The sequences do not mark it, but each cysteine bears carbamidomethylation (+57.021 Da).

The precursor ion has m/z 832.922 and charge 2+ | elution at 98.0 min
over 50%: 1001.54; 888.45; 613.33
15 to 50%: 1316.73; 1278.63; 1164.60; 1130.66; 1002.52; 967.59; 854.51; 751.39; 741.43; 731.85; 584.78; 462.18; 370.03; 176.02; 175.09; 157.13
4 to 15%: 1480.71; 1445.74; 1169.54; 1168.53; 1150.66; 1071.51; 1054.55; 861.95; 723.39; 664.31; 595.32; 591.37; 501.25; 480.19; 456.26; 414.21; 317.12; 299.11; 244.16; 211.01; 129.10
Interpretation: AIW[Oxidation]NYIHCVFGIR [fairly high, 90%]
Mods: oxidation on W3
Chemical formula: C78H113N21O18S
Monoisotopic mass: 1663.8293 Da
Share of listed intensity explained: 40%
Cleavages seen: 7 of 12
From protein: Sestrin-2 (SESN2, P58004)
Neutral mass: 1663.829 Da
Annotation: 888.45 = y7, 1001.54 = y8, 751.39 = y6, 1278.63 = y10, 1164.60 = y9, 157.13 = a2, 664.31 = b5, 591.37 = y5, 501.25 = b4, 1480.71 = y11, 480.19 = W[Oxidation]NY internal, 414.21 = YIH internal

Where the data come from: Taxonomy: Homo sapiens. Sample conditions: strain: HepG2; material: cell lysate; extract: anti-Flag pull-down; time: 24 h after adenovirus. Digestion enzyme: trypsin. How were the spectra acquired? On Orbitrap Fusion, using HCD.